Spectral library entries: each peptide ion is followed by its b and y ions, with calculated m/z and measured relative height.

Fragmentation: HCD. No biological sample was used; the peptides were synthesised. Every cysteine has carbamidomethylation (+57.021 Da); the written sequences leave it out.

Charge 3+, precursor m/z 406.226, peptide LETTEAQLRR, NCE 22
(243.134;0.14) b2;
(322.204;0.02) y5++;
(386.725;0.02) y6++;
(437.249;0.08) y7++;
(487.773;1.00) y8++;
(552.294;0.36) y9++

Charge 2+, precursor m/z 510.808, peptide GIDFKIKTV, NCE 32
(118.086;0.29) y1;
(171.113;0.69) b2;
(219.134;0.54) y2;
(286.140;0.69) b3;
(347.229;0.35) y3;
(368.242;0.21) y6++;
(425.755;0.41) y7++;
(433.208;0.13) b4;
(452.269;0.29) b8++;
(460.313;0.26) y4;
(561.303;0.10) b5;
(588.408;0.34) y5;
(674.387;0.36) b6;
(735.476;0.31) y6;
(802.482;0.16) b7;
(850.503;1.00) y7

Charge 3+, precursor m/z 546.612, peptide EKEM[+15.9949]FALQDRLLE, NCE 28
(148.060;0.67) y1;
(258.145;0.03) b2;
(261.145;0.15) y2;
(341.149;0.04) b5++;
(376.668;0.18) b6++;
(387.211;0.12) y6++;
(433.210;0.04) b7++;
(443.753;0.09) y7++;
(497.239;0.02) b8++;
(530.330;0.10) y4;
(534.223;0.05) b4;
(632.803;0.22) b10++;
(645.357;0.63) y5;
(681.291;0.09) b5;
(689.345;0.48) b11++;
(745.887;0.24) b12++;
(752.328;0.26) b6;
(773.415;1.00) y6;
(865.412;0.08) b7;
(886.499;0.44) y7;
(957.536;0.04) y8;
(1104.605;0.01) y9

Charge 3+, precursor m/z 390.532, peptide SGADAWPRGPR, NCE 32
(145.061;0.29) b2;
(175.119;0.12) y1;
(216.098;0.04) b3;
(272.172;0.02) y2;
(291.677;0.15) y5++;
(329.193;0.07) y3;
(384.717;0.11) y6++;
(420.235;1.00) y7++;
(477.749;0.48) y8++;
(513.267;0.38) y9++;
(541.778;0.57) y10++;
(582.347;0.09) y5

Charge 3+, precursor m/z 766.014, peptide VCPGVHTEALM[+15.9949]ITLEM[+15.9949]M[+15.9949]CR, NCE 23
(175.119;0.02) y1;
(260.106;0.49) b2;
(335.150;0.02) y2;
(379.635;0.02) y5++;
(436.177;0.07) y6++;
(476.221;0.01) b9++;
(482.185;0.06) y3;
(486.701;0.09) y7++;
(513.249;0.02) b5;
(532.763;0.02) b10++;
(543.243;0.07) y8++;
(606.281;0.33) b11++;
(616.761;0.07) y9++;
(629.220;0.12) y4;
(662.823;0.14) b12++;
(713.347;0.19) b13++;
(758.263;0.36) y5;
(769.889;0.05) b14++;
(834.410;0.06) b15++;
(871.347;0.23) y6;
(892.396;0.02) y14++;
(907.928;0.02) b16++;
(951.435;0.04) b9;
(972.395;0.25) y7;
(1018.967;1.00) y17++;
(1061.461;0.04) b18++;
(1064.519;0.06) b10;
(1085.479;0.14) y8;
(1211.555;0.07) b11;
(1324.639;0.03) b12

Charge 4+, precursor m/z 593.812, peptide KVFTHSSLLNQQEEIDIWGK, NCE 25
(147.113;0.06) y1;
(204.134;0.27) y2;
(366.208;0.15) y6++;
(376.545;0.12) b10+++;
(390.214;0.52) y3;
(419.231;0.67) b11+++;
(450.751;0.75) b8++;
(461.917;0.12) b12+++;
(503.298;0.19) y4;
(504.932;0.19) b13+++;
(507.293;0.90) b9++;
(559.280;0.06) y9++;
(564.314;1.00) b10++;
(618.325;0.79) y5;
(628.343;0.85) b11++;
(692.373;0.52) b12++;
(731.409;0.69) y6;
(756.894;0.33) b13++;
(787.410;0.04) b7;
(821.415;0.38) b14++;
(860.451;0.96) y7;
(900.494;0.12) b8;
(935.471;0.17) b16++;
(989.494;1.00) y8;
(1117.552;0.12) y9

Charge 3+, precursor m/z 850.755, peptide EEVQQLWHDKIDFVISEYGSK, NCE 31
(147.113;0.24) y1;
(234.145;0.19) y2;
(259.092;1.00) b2;
(291.166;0.36) y3;
(358.161;0.16) b3;
(454.230;0.60) y4;
(486.219;0.09) b4;
(583.272;0.21) y5;
(614.278;0.06) b5;
(629.322;0.04) y11++;
(647.315;0.06) b10++;
(670.304;0.85) y6;
(693.369;0.09) y12++;
(703.857;0.04) b11++;
(727.362;0.09) b6;
(750.883;0.06) y13++;
(761.370;0.09) b12++;
(783.388;0.81) y7;
(819.412;0.37) y14++;
(882.457;0.34) y8;
(884.439;0.07) b14++;
(912.452;0.22) y15++;
(913.441;0.16) b7;
(968.994;0.16) y16++;
(984.497;0.04) b16++;
(1029.525;0.40) y9;
(1033.023;0.19) y17++;
(1050.500;0.03) b8;
(1097.052;0.12) y18++;
(1144.552;0.55) y10;
(1146.587;0.19) y19++;
(1257.636;0.25) y11;
(1293.622;0.07) b10;
(1385.731;0.07) y12;
(1500.758;0.12) y13;
(1637.817;0.03) y14

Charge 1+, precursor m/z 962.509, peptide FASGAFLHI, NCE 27
(269.161;1.00) y2;
(363.166;0.04) b4;
(382.245;0.27) y3;
(434.203;0.14) b5;
(529.313;0.19) y4;
(581.272;0.20) b6;
(600.350;0.04) y5;
(657.372;0.06) y6;
(694.356;0.26) b7;
(744.404;0.17) y7;
(831.415;0.77) b8

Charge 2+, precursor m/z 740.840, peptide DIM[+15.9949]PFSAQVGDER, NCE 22
(175.119;0.02) y1;
(229.118;0.11) b2;
(304.162;0.04) y2;
(376.154;0.46) b3;
(476.210;0.08) y4;
(553.267;0.17) y10++;
(575.278;0.04) y5;
(620.275;0.03) b5;
(626.785;0.60) y11++;
(703.337;0.05) y6;
(707.307;0.03) b6;
(774.374;0.09) y7;
(861.406;0.09) y8;
(1005.471;0.03) b9;
(1008.474;0.02) y9;
(1105.527;1.00) y10;
(1252.563;0.03) y11

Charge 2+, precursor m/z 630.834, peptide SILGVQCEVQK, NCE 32
(147.113;0.18) y1;
(201.123;0.98) b2;
(275.171;0.15) y2;
(314.207;0.14) b3;
(371.229;0.17) b4;
(374.240;0.14) y3;
(396.189;0.07) y6++;
(445.724;0.08) y7++;
(470.297;0.03) b5;
(474.234;0.02) y8++;
(503.282;0.10) y4;
(530.776;0.27) y9++;
(663.313;0.41) y5;
(758.387;0.02) b7;
(791.372;0.53) y6;
(890.440;0.20) y7;
(947.461;1.00) y8;
(1060.546;0.47) y9

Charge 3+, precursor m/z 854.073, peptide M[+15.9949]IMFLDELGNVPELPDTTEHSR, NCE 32
(175.119;0.04) y1;
(261.127;0.13) b2;
(262.151;0.02) y2;
(392.167;0.31) b3;
(399.210;0.11) y3;
(471.717;0.22) y8++;
(528.259;0.16) y9++;
(539.236;0.11) b4;
(629.300;0.08) y5;
(641.307;0.24) y11++;
(652.320;0.06) b5;
(690.841;0.01) y12++;
(730.348;0.26) y6;
(767.347;0.07) b6;
(845.375;0.06) y7;
(896.389;0.13) b7;
(942.428;1.00) y8;
(1009.473;0.06) b8;
(1055.512;0.19) y9;
(1066.495;0.02) b9;
(1184.554;0.07) y10;
(1279.606;0.04) b11;
(1281.607;0.98) y11;
(1380.675;0.04) y12;
(1551.740;0.04) y14